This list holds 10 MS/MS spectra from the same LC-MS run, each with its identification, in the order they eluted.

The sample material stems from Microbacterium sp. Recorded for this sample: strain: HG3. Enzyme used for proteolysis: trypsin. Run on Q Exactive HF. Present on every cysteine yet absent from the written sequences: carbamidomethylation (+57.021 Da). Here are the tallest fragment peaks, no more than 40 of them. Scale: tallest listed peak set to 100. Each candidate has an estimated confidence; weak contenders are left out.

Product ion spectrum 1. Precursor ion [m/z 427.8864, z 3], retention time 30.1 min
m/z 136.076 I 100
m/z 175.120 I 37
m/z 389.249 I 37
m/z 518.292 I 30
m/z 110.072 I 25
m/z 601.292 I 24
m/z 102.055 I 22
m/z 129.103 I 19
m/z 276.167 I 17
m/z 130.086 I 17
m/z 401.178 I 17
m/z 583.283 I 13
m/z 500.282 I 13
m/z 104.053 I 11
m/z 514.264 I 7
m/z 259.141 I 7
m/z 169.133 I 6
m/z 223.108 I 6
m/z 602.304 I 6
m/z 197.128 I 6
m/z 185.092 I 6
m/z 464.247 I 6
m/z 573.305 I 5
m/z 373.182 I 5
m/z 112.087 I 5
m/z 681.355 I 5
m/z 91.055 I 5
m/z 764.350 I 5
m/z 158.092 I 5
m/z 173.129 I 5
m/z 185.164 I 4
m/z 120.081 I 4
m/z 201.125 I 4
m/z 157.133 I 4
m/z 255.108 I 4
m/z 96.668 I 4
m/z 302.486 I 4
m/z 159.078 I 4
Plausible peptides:
1) DREISYELTR (confidence 99%)
Molecular formula: C54H88N16O20; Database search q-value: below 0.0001
Annotated peaks: [(102.06, "imm. E"), (112.09, "imm. R-NH3"), (136.08, "imm. Y"), (158.09, "y1-NH3+"), (173.13, "internal IS-CO"), (175.12, "y1+"), (201.13, "internal IS"), (255.11, "b2-NH3+"), (259.14, "y2-NH3+"), (276.17, "y2+"), (373.18, "a3+"), (389.25, "y3+"), (401.18, "b3+"), (500.28, "y4-H2O+"), (514.26, "b4+"), (518.29, "y4+"), (583.28, "b5-H2O+"), (601.29, "b5+"), (681.36, "y5+"), (764.35, "b6+")]

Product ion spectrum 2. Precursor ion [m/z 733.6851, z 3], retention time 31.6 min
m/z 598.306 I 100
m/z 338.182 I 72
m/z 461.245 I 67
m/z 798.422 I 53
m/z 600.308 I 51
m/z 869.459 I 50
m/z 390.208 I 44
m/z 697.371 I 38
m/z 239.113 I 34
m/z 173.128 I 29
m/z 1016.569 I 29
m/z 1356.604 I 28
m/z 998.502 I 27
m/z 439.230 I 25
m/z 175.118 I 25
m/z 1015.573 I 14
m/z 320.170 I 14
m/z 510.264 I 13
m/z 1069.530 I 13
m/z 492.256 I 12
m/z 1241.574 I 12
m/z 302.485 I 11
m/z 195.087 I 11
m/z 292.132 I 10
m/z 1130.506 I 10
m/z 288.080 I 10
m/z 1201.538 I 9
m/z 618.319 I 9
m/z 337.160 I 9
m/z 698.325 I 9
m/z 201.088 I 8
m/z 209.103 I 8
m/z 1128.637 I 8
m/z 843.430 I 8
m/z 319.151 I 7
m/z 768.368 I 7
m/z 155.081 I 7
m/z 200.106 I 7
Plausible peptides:
1) TVHTAYGLDGDAEATVHAGTGR (confidence 99%)
Molecular formula: C92H143N29O34; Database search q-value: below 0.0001
Annotated peaks: [(173.13, "a2+"), (175.12, "y1+"), (201.09, "internal AE"), (209.10, "internal HA"), (239.11, "internal HT"), (288.08, "internal DGD"), (320.17, "b3-H2O+"), (338.18, "b3+"), (390.21, "y4+"), (439.23, "b4+"), (461.25, "y5+"), (492.26, "b5-H2O+"), (510.26, "b5+"), (598.31, "y6+"), (697.37, "y7+"), (798.42, "y8+"), (843.43, "b8+"), (869.46, "y9+"), (998.50, "y10+"), (1069.53, "y11+"), (1130.51, "b11+"), (1201.54, "b12+"), (1241.57, "y13+"), (1356.60, "y14+")]

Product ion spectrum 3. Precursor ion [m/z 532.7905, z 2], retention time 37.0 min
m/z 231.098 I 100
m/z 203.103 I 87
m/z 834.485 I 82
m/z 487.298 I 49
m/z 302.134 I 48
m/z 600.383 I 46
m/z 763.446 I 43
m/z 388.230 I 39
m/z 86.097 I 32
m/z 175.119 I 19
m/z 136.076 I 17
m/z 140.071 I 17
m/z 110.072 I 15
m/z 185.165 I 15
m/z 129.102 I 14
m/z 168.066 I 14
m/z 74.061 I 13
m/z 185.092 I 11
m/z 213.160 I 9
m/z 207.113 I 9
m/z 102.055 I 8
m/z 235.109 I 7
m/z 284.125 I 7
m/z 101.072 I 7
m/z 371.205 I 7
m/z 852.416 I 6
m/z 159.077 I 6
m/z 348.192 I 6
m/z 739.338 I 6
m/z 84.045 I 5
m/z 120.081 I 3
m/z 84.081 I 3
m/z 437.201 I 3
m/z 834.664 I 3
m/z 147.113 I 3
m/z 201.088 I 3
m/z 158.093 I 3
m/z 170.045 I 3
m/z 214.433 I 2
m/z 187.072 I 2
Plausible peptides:
1) TEAYLVGGVR (confidence 99%)
Molecular formula: C47H77N13O15; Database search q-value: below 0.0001
Annotated peaks: [(74.06, "a1+"), (84.05, "imm. E-H2O"), (86.10, "imm. L/I"), (102.06, "imm. E"), (136.08, "imm. Y"), (158.09, "y1-NH3+"), (175.12, "y1+"), (185.17, "internal LV-CO"), (201.09, "internal EA"), (203.10, "a2+"), (207.11, "internal AY-CO"), (213.16, "internal LV"), (231.10, "b2+"), (235.11, "internal AY"), (284.13, "b3-H2O+"), (302.13, "b3+"), (348.19, "internal AYL"), (371.21, "y4-NH3+"), (388.23, "y4+"), (487.30, "y5+"), (600.38, "y6+"), (763.45, "y7+"), (834.49, "y8+")]

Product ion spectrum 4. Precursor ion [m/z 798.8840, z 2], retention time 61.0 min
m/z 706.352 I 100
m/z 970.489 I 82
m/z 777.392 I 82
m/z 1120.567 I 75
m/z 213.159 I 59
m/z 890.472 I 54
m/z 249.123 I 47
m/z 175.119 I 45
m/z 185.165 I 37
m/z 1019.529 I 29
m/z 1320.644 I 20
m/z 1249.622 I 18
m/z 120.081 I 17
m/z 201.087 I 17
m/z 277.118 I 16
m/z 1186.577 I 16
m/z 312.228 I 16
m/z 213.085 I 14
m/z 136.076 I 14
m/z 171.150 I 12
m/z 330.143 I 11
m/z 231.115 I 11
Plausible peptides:
1) EFAETELAPYAAER (confidence 99%)
Molecular formula: C71H105N17O25; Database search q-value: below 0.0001
Annotated peaks: [(120.08, "imm. F"), (136.08, "imm. Y"), (175.12, "y1+"), (201.09, "internal AE"), (249.12, "a2+"), (277.12, "b2+"), (330.14, "b3-H2O+"), (706.35, "y6+"), (777.39, "y7+"), (890.47, "y8+"), (1019.53, "y9+"), (1120.57, "y10+"), (1249.62, "y11+"), (1320.64, "y12+")]

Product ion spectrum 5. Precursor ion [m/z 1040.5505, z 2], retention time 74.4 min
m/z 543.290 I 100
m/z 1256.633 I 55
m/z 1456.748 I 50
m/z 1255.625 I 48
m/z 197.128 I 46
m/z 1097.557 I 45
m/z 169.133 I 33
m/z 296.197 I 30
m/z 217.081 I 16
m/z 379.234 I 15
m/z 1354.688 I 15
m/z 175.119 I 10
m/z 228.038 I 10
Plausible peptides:
1) SEIPVVTVGTPSIAADPEAAR (confidence 90%)
Molecular formula: C90H150N24O32; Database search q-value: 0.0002
Annotated peaks: [(169.13, "internal PV-CO"), (175.12, "y1+"), (197.13, "internal PV"), (217.08, "b2+"), (296.20, "internal PVV"), (543.29, "y5+"), (1097.56, "y11+"), (1255.63, "y13+"), (1256.63, "y13+ iso1"), (1354.69, "y14+")]

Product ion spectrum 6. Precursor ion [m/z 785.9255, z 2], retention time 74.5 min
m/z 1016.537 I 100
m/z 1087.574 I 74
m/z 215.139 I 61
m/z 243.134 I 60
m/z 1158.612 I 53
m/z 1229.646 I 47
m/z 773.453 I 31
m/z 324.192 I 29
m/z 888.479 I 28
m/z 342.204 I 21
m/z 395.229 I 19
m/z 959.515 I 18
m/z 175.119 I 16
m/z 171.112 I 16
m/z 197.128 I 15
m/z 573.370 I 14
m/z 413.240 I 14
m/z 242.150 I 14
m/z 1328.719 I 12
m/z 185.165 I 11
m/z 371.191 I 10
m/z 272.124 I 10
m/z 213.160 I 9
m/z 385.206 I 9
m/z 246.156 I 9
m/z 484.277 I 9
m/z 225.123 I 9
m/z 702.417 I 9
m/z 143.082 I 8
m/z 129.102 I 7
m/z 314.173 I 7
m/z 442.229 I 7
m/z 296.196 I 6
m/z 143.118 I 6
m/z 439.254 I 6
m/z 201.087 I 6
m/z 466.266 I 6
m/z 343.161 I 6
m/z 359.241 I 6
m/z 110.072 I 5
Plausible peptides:
1) EIVAAAGADAETLLAR (confidence 99%)
Molecular formula: C67H115N19O24; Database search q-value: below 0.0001
Annotated peaks: [(143.08, "internal AA"), (143.12, "internal VA-CO"), (171.11, "internal VA"), (175.12, "y1+"), (185.17, "internal IV-CO"), (201.09, "internal AE"), (213.16, "internal IV"), (215.14, "a2+"), (225.12, "b2-H2O+"), (242.15, "internal VAA"), (243.13, "b2+"), (246.16, "y2+"), (324.19, "b3-H2O+"), (342.20, "b3+"), (359.24, "y3+"), (395.23, "b4-H2O+"), (413.24, "b4+"), (466.27, "b5-H2O+"), (484.28, "b5+"), (573.37, "y5+"), (702.42, "y6+"), (773.45, "y7+"), (888.48, "y8+"), (959.52, "y9+"), (1016.54, "y10+"), (1087.57, "y11+"), (1158.61, "y12+"), (1229.65, "y13+"), (1328.72, "y14+")]

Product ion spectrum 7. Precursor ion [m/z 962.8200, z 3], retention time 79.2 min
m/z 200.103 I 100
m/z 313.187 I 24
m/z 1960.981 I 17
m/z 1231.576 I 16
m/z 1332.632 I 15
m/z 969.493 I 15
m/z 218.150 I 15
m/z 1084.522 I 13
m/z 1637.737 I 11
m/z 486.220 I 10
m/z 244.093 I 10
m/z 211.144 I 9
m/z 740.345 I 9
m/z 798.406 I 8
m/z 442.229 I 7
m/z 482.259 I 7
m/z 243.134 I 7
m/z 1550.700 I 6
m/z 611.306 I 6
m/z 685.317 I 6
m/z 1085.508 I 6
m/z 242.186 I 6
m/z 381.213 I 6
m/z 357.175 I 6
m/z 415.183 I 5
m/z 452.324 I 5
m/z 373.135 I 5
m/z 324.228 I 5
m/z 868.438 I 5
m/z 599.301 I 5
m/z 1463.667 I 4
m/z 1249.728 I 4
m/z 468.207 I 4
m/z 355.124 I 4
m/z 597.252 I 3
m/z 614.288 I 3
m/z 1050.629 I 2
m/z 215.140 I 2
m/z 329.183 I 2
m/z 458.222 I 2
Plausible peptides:
1) AQLEGDALKPLISSMTFDTKEETYAK (confidence 99%)
Molecular formula: C127H204N30O44S; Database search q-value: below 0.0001
Annotated peaks: [(200.10, "b2+"), (211.14, "internal PL"), (215.14, "internal LE-CO"), (218.15, "y2+"), (242.19, "internal LK"), (243.13, "internal LE"), (244.09, "internal GDA"), (313.19, "b3+"), (324.23, "internal PLI"), (357.18, "internal GDAL"), (373.14, "internal EGDA"), (381.21, "y3+"), (415.18, "internal LEGD"), (442.23, "b4+"), (452.32, "internal LKPL"), (482.26, "y4+"), (597.25, "b6-NH3+"), (611.31, "y5+"), (614.29, "b6+"), (685.32, "b7+"), (740.35, "y6+"), (798.41, "b8+"), (868.44, "y7+"), (969.49, "y8+"), (1084.52, "y9+"), (1231.58, "y10+"), (1249.73, "b12+"), (1332.63, "y11+"), (1463.67, "y12+"), (1550.70, "y13+"), (1637.74, "y14+"), (1960.98, "y17+")]

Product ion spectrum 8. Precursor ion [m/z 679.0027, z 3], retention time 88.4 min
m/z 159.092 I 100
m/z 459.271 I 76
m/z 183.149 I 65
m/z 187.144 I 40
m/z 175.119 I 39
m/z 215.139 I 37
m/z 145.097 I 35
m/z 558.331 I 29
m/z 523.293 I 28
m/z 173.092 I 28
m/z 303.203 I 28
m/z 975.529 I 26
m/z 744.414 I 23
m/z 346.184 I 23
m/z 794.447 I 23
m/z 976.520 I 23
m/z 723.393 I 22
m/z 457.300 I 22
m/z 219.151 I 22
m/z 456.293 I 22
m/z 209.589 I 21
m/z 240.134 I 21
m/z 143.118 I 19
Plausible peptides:
1) QVSPSDADTGYGLWVLGNR (confidence 90%)
Molecular formula: C89H135N25O30; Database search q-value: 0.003
Annotated peaks: [(159.09, "imm. W"), (175.12, "y1+"), (346.18, "y3+"), (459.27, "y4+"), (558.33, "y5+"), (744.41, "y6+")]

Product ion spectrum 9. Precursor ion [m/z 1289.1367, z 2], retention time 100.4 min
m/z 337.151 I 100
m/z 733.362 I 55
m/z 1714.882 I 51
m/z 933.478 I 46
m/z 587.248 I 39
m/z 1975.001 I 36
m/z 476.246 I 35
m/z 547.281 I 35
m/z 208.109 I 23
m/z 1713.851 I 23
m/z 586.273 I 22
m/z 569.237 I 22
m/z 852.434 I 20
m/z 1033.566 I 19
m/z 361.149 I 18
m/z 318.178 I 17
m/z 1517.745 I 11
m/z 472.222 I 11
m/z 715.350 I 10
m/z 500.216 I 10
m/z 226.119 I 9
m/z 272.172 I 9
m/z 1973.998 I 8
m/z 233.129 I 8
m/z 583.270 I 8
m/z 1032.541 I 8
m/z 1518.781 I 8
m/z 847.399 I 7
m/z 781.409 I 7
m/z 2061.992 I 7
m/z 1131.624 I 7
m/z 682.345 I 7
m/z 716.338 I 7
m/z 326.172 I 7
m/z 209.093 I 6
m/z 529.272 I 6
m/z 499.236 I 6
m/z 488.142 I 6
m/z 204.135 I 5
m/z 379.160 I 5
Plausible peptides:
1) QPQYSPYPVEEQVVSIWAGTNGK (confidence 99%)
Molecular formula: C117H173N29O37; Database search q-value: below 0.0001
Annotated peaks: [(204.14, "y2+"), (208.11, "b2-H2O+"), (209.09, "b2-NH3+"), (226.12, "b2+"), (318.18, "y3+"), (326.17, "internal PVE"), (337.15, "b3-NH3+"), (361.15, "internal QYS-H2O"), (379.16, "internal QYS"), (476.25, "y5+"), (499.24, "b4-H2O+"), (500.22, "b4-NH3+"), (529.27, "y6-H2O+"), (547.28, "y6+"), (583.27, "internal PVEEQ"), (586.27, "b5-H2O+"), (587.25, "b5-NH3+"), (682.35, "internal PVEEQV"), (715.35, "y7-H2O+"), (716.34, "y7-NH3+"), (733.36, "y7+"), (933.48, "y9+"), (1032.54, "y10+"), (1131.62, "y11+"), (1517.75, "y14+"), (1713.85, "y16+"), (1974.00, "y18+")]

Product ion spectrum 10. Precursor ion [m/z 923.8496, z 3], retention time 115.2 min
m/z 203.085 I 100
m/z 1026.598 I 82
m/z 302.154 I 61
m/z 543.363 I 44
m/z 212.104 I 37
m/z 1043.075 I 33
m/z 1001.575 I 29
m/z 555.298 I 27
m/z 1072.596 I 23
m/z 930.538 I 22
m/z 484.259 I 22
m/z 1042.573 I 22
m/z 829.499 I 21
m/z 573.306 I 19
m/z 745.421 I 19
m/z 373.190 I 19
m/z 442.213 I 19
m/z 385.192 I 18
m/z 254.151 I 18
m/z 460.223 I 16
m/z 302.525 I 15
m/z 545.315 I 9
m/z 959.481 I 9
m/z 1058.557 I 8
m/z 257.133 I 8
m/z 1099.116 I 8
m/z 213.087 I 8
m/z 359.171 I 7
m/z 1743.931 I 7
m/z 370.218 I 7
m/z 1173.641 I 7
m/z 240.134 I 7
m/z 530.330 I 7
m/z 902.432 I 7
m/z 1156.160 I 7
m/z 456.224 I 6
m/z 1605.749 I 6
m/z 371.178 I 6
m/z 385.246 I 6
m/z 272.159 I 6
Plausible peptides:
1) AMVASLLGETVSTLRDVPAISDVAVVR (confidence 90%)
Molecular formula: C120H209N33O39S; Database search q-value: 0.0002
Annotated peaks: [(203.09, "b2+"), (254.15, "internal ASL-H2O"), (272.16, "internal ASL"), (302.15, "b3+"), (373.19, "b4+"), (385.25, "internal ASLL"), (442.21, "b5-H2O+"), (460.22, "b5+"), (543.36, "y5+"), (545.32, "a6+"), (555.30, "b6-H2O+"), (573.31, "b6+"), (745.42, "y7+"), (1026.60, "y10+"), (1042.57, "y20++"), (1043.08, "y20++ iso1"), (1099.12, "y21++"), (1743.93, "b17+")]